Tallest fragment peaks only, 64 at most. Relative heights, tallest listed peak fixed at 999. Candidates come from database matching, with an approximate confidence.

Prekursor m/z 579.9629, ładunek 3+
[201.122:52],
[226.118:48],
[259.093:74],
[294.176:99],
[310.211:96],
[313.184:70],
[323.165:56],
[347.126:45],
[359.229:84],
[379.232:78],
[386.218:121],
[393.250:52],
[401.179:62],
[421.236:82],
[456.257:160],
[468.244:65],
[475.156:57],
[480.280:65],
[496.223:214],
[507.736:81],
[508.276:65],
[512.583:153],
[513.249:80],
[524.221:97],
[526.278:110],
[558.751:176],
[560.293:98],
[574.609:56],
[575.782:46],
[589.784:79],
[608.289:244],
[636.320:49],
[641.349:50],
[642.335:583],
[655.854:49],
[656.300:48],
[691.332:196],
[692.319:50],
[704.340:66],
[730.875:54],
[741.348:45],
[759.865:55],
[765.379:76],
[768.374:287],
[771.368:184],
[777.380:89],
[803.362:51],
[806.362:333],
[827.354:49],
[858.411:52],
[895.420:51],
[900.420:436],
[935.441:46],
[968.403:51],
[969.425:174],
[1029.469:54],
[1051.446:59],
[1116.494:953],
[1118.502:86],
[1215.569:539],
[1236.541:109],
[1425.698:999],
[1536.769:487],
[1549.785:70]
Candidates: {"ALQPIVSEEEWAHTK": 0.99}
Modified residues: none
Elemental formula: C78H120N20O25
Calculated monoisotopic mass: 1736.8733 Da
Precursor mass error: -3.7 ppm
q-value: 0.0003
Precursor neutral mass: 1736.867 Da
Fragment matches: y4 456.257, y5 +W 642.335, y6 +E 771.368, y7 +E 900.420, y8 +E 1029.469, y9 +S 1116.494, y9^2 558.751, y10 +V 1215.569, y10^2 608.289, y12 +PI 1425.698, y13^2 +Q 777.380, b3 +ALQ 313.184, y12-18^2 704.340, y13-18^2 768.374, QP internal 226.118, EE internal 259.093, PIV internal 310.211, EWAH internal 524.221

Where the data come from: Sampled organism(s): Mus musculus. Conditions of this sample: material: sperm from caudal epididymis; time: 8 weeks old; multiplexed genotypes: Tmem232 knockout and wild type. Digestion of the proteins employed trypsin. Instrument = timsTOF Pro. Note that fragments of known charge are reported as if singly charged.